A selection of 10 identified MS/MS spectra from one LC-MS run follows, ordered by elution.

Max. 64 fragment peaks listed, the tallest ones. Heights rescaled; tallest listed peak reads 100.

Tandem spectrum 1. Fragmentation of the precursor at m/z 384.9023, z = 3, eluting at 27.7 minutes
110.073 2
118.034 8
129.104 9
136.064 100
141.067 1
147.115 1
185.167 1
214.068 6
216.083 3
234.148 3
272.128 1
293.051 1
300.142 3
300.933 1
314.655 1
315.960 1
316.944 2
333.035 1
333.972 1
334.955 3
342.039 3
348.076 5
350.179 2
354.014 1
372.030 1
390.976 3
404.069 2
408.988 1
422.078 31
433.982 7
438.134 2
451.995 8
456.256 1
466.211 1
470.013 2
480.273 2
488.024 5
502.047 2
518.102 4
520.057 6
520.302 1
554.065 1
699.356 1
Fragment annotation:
110.073 → imm. H
129.104 → y1-H2O
147.115 → y1
234.148 → y2
350.179 → y6^2
456.256 → y8^2
520.302 → y9^2
699.356 → y6
Sequence: LKVIHVNDSK, 90%

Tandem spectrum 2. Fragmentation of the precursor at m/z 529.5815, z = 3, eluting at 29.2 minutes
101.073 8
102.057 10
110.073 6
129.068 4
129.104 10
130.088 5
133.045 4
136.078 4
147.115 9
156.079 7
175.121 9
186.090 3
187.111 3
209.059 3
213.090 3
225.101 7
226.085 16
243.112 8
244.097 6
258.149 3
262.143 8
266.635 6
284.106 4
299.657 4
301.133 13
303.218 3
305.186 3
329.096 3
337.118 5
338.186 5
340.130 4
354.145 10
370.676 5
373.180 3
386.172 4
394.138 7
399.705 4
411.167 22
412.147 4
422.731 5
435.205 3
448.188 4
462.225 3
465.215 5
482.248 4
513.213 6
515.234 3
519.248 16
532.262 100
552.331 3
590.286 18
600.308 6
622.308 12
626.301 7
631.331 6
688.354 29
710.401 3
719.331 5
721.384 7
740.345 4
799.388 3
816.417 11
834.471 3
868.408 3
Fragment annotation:
101.073 → imm. Q
102.057 → imm. E
110.073 → imm. H
129.104 → y1-H2O
130.088 → y1-NH3
136.078 → imm. Y
147.115 → y1
262.143 → y2
301.133 → b2
370.676 → b6^2
373.180 → y3-H2O
386.172 → internal-QEAG
462.225 → y4
513.213 → b4
519.248 → y5
590.286 → y6
626.301 → b5
719.331 → y7
740.345 → b6
868.408 → b7
Sequence: YHPDINQEAGAEDK, 99%
Apparently also in the isolation window: ENQGVPMER/2 at m/z 530.25, with y1 175.121, b2 244.097, y3 435.205, y4 532.262, y5 631.331, y6 688.354, y7 816.417

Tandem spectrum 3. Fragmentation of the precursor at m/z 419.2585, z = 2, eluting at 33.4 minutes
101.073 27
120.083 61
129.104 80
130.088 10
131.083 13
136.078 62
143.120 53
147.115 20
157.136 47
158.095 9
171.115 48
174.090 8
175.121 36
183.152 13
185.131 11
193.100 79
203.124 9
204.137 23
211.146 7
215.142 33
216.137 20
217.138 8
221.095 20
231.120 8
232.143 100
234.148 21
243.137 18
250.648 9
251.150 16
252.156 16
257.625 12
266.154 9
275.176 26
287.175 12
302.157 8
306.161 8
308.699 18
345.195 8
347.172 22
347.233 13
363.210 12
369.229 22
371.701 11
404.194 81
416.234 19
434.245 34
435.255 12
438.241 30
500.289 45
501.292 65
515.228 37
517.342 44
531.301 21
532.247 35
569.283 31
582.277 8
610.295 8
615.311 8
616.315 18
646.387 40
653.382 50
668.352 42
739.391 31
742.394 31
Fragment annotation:
157.136 → a2
158.095 → y1-NH3
175.121 → y1
185.131 → b2
369.229 → y3
653.382 → y6
Sequence: AIGNLPPR, 85%; alternatively something else, 15%

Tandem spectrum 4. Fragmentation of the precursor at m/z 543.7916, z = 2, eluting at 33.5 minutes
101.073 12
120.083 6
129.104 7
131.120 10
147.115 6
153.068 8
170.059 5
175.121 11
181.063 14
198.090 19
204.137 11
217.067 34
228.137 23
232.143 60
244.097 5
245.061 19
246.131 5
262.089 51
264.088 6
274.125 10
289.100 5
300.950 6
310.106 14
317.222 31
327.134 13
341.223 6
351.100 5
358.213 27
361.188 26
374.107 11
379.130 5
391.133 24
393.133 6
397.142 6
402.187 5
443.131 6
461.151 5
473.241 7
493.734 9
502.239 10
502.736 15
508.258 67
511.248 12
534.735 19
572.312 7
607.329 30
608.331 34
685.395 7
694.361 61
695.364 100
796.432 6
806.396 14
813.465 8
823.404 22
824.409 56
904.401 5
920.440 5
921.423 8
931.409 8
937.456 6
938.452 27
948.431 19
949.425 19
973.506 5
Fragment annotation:
101.073 → imm. Q
129.104 → y1-H2O
147.115 → y1
246.131 → a2
274.125 → b2
358.213 → y3
402.187 → b3
473.241 → y4
572.312 → y5
685.395 → y6
796.432 → y7-NH3
813.465 → y7
973.506 → y8
Sequence: IC(cam)QIVDPNK, 90%
Apparently also in the isolation window: M(ox)NESVFEGR/2 at m/z 542.75, with y1 175.121, y2 232.143, b2 262.089, y3 361.188, b3 391.133, y4 508.258, y5 607.329, y6 694.361, y7 823.404, y8 937.456

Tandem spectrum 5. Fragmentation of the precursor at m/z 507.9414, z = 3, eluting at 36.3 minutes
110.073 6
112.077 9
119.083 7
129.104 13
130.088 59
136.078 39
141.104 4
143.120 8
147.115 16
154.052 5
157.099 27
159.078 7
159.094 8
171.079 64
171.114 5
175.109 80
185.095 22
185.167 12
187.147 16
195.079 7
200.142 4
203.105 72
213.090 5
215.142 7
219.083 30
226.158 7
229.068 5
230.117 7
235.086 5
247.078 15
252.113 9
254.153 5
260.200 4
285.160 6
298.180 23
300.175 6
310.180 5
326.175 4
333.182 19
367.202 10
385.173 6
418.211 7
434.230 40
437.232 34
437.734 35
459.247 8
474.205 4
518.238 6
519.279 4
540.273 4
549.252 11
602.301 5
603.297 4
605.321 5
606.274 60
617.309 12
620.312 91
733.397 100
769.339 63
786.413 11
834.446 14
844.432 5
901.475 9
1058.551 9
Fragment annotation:
110.073 → imm. H
129.104 → y1-H2O
130.088 → y1-NH3
147.115 → y1
185.167 → a2
260.200 → y2
310.180 → b3-NH3
459.247 → b8^2
605.321 → y5
1058.551 → y9
Sequence: VINHPEQVTDELK, 90%

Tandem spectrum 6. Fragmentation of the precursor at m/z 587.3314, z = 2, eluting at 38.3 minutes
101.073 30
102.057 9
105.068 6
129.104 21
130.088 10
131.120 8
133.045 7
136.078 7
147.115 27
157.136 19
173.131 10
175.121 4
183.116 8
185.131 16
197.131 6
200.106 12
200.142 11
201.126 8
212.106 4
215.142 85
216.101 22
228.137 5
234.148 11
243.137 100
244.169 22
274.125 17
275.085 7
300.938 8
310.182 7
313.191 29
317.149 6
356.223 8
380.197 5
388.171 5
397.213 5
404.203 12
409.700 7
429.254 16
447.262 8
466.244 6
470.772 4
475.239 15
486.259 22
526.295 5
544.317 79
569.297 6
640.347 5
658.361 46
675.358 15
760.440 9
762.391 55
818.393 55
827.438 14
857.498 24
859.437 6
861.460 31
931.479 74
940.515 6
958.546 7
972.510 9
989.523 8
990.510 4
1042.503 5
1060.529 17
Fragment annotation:
101.073 → imm. Q
129.104 → y1-H2O
130.088 → y1-NH3
133.045 → imm. C(cam)
147.115 → y1
157.136 → a2
185.131 → b2
244.169 → y2
313.191 → b3
404.203 → y3
475.239 → y4
486.259 → y9-H2O^2
569.297 → b6-NH3
675.358 → y6
762.391 → y7
861.460 → y8
989.523 → y9
Sequence: LAQVSSLAC(cam)PK, 90%
Apparently also in the isolation window: LELC(cam)NPGGSVK/2 at m/z 587.31, with b2 243.137, b3 356.223, y5 447.262, y6 544.317, y7 658.361, y8 818.393, y9 931.479, y10 1060.529

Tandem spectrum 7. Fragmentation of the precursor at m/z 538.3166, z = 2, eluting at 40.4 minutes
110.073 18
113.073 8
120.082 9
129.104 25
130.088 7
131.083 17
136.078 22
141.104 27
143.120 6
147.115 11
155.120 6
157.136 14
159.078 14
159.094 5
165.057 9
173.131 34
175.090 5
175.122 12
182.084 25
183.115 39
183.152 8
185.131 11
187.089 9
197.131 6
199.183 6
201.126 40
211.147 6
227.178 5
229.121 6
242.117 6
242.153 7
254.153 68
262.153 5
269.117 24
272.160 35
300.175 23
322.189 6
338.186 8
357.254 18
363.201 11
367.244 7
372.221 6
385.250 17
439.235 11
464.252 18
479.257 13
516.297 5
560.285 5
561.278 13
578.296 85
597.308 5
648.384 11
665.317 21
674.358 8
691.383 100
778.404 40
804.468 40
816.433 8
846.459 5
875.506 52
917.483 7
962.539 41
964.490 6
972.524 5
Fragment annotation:
131.083 → internal-SA-CO
157.136 → internal-AL-CO
159.078 → internal-SA
173.131 → a2
175.122 → y1
183.115 → b2-H2O
185.131 → internal-AL
199.183 → internal-LL-CO
201.126 → b2
227.178 → internal-LL
254.153 → b3-H2O
262.153 → y2
357.254 → a4
363.201 → y3
385.250 → b4
464.252 → y4
560.285 → y5-H2O
578.296 → y5
674.358 → y6-NH3
691.383 → y6
804.468 → y7
875.506 → y8
962.539 → y9
Sequence: LSALLNTTSR, 99%

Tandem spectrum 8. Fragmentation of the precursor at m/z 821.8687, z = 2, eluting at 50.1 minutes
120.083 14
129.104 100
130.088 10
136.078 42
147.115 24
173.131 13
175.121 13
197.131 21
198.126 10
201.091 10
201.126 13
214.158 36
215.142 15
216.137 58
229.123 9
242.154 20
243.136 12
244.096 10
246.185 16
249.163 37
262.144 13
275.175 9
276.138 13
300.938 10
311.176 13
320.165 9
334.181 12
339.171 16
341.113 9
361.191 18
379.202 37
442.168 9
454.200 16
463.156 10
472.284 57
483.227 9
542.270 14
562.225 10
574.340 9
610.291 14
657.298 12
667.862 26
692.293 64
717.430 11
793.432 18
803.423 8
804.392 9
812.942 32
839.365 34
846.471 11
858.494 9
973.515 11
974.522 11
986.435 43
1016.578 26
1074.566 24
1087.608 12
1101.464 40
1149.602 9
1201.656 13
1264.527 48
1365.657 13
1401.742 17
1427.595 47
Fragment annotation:
120.083 → imm. F
136.078 → imm. Y
175.121 → y1
198.126 → b2-H2O
216.137 → b2
361.191 → b3-H2O
379.202 → b3
442.168 → internal-YYD
542.270 → b4
657.298 → b5
692.293 → y5
839.365 → y6
986.435 → y7
1101.464 → y8
1264.527 → y9
1427.595 → y10
Sequence: SKYYDFFPEC(cam)MR, 99%
Apparently also in the isolation window: QIAENAGLEGSVIVDK/2 at m/z 821.95, with y1 147.115, b2 242.154, y2 262.144, y8 846.471, y10 1016.578, y11 1087.608, y12 1201.656, y14 1401.742

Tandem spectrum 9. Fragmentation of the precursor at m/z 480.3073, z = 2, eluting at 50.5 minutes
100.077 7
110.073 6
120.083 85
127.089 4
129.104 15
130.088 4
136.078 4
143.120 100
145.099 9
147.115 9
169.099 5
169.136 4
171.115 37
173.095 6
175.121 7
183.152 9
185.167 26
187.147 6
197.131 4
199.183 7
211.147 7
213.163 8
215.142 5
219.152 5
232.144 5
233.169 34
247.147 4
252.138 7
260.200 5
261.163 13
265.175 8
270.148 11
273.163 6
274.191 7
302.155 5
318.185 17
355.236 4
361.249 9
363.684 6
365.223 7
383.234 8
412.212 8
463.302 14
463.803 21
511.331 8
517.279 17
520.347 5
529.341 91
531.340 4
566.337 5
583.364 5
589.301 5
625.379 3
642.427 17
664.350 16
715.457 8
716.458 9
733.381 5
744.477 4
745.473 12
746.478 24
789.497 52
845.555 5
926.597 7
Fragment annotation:
120.083 → imm. F
129.104 → y1-H2O
130.088 → y1-NH3
143.120 → a2
145.099 → internal-AT-CO
147.115 → y1
169.099 → internal-PA
171.115 → b2
173.095 → internal-AT
183.152 → internal-LP-CO
187.147 → internal-TL-CO
197.131 → internal-TL-H2O
211.147 → internal-LP
215.142 → internal-TL
219.152 → internal-VF-CO
233.169 → internal-FL-CO
247.147 → internal-VF
252.138 → internal-PAT-H2O
260.200 → y2
261.163 → internal-FL
265.175 → y5^2
270.148 → internal-PAT
318.185 → b3
361.249 → y3
383.234 → internal-LPAT
511.331 → y5-H2O
529.341 → y5
642.427 → y6
789.497 → y7
Sequence: AVFLPATLK, 99%

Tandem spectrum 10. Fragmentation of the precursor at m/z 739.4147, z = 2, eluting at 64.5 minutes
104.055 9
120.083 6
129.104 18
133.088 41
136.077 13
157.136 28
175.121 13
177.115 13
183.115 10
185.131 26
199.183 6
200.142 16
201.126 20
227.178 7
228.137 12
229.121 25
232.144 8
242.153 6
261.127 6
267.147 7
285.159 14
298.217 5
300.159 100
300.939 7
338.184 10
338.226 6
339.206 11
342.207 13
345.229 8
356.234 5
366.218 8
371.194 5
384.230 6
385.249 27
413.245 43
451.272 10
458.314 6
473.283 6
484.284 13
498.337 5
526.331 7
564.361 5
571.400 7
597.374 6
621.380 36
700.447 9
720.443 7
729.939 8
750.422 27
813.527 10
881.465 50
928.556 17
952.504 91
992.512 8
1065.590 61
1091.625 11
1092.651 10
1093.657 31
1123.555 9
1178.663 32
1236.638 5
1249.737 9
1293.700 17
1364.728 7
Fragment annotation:
104.055 → imm. M
136.077 → imm. Y
157.136 → a2
175.121 → y1
185.131 → b2
199.183 → internal-IL-CO
201.126 → internal-LD-CO
227.178 → internal-IL
229.121 → internal-LD
298.217 → internal-ILA
300.159 → b3
338.184 → y2
342.207 → internal-LDI
385.249 → a4
413.245 → b4
451.272 → y3
498.337 → a5
526.331 → b5
564.361 → y4
597.374 → b6
621.380 → y5
750.422 → y6
881.465 → y7
952.504 → y8
1065.590 → y9
1293.700 → y11
Sequence: ALDILAMEGLIYR, 99%

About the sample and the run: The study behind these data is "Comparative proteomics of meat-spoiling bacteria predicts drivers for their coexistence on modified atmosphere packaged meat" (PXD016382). The protease here was trypsin. Tandem mass spectra were obtained on Q Exactive HF-X by means of HCD fragmentation.